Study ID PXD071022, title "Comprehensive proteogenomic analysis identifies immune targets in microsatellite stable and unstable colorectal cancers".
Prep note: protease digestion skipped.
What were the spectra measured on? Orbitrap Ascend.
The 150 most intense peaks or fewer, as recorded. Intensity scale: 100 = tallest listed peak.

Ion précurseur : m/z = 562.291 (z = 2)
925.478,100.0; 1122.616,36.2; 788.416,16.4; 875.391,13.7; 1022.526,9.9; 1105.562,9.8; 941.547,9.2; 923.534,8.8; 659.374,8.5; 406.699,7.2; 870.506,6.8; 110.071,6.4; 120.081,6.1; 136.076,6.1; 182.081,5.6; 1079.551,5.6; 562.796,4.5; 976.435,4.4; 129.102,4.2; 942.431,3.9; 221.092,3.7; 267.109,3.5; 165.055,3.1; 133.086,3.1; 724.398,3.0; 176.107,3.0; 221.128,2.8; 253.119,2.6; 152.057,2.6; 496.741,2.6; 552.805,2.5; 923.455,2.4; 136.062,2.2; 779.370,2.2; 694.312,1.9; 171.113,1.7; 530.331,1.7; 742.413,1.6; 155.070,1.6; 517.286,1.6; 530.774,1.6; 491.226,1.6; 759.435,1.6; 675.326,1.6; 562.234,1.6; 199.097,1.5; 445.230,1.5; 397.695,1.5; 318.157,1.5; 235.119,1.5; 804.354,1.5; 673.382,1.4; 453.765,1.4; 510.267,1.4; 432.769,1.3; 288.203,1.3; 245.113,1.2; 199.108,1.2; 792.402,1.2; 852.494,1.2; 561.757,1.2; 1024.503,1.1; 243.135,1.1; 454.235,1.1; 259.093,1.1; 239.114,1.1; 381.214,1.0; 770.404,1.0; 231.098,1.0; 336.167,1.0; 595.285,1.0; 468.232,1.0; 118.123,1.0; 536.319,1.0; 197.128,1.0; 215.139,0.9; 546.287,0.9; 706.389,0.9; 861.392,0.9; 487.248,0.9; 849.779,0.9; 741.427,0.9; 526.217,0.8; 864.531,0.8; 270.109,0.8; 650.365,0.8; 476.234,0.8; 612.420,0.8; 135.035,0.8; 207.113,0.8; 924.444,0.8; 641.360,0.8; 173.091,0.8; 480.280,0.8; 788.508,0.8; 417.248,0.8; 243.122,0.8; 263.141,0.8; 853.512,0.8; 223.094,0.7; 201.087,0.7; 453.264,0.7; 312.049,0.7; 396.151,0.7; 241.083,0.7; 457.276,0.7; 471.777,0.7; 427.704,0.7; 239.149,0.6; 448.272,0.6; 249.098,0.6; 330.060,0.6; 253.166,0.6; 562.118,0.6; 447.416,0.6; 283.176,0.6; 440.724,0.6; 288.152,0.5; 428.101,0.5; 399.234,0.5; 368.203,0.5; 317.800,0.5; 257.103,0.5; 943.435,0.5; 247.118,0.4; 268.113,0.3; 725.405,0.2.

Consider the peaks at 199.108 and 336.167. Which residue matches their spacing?
The peaks are 137.059 apart, matching histidine (H) with residue mass 137.059.

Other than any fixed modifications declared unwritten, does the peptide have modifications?
No modification to report.

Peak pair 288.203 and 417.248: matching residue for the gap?
Between the peaks lies a gap of 129.045, matching glutamate (E), for which the residue mass is 129.043.

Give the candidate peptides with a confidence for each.
TPHEELERL
Conf.: 99%

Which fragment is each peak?
y2 (288.20); y3 (417.25); y4 (530.33); y5 (659.37); y6 (788.42); y7 (925.48); y8 (1022.53); b2 (199.11); b3 (336.17); b8^2 (496.74); y3-H2O (399.23); y5-H2O (641.36); y6-H2O (770.40); y7-H2O^2 (454.24); b3-H2O (318.16); a2 (171.11); int EL-CO (215.14); int EE-CO (231.10); int PH (235.12); int HE-CO (239.11); int EE-H2O (241.08); int EL (243.14); int HE-H2O (249.10); int EE (259.09); int HE (267.11); int HEE (396.15); immonium H (110.07); int HE+i (268.11)
Probable second peptide in the scan: FTAERSSYY (2+), giving y1 (182.08); b7 (779.37); y6 (804.35); y7 (875.39); b8 (942.43); y8 (976.44)